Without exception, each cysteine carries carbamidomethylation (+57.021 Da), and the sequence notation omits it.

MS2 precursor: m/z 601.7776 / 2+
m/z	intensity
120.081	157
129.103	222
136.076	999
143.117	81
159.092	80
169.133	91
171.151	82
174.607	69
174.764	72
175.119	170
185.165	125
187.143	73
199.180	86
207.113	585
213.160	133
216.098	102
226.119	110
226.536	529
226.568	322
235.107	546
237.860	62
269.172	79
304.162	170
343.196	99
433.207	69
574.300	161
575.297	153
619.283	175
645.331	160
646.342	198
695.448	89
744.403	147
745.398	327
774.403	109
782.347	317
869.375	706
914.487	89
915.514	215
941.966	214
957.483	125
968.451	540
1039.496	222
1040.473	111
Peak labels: {"y1": 175.119, "y2": 304.162, "y3": 433.207, "y4": 619.283, "y5": 782.347, "y6": 869.375, "y7": 968.451, "y8": 1039.496, "b2": 235.107, "a2": 207.113, "immonium Y": 136.076, "immonium W": 159.092}
What it could be:
  YAVSYWEER [0.99]
Elemental formula: C56H75N13O17 | Mass error: +0.2 ppm | Source protein: beta-glucosidase (FOMPIDRAFT_80649, S8DU32) | Stretches of unproven order: none

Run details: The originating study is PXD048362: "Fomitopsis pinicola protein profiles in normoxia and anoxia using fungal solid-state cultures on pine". The biological material was derived from Fomitopsis pinicola. Cleaved with trypsin. Acquisition was done on Orbitrap Exploris 480.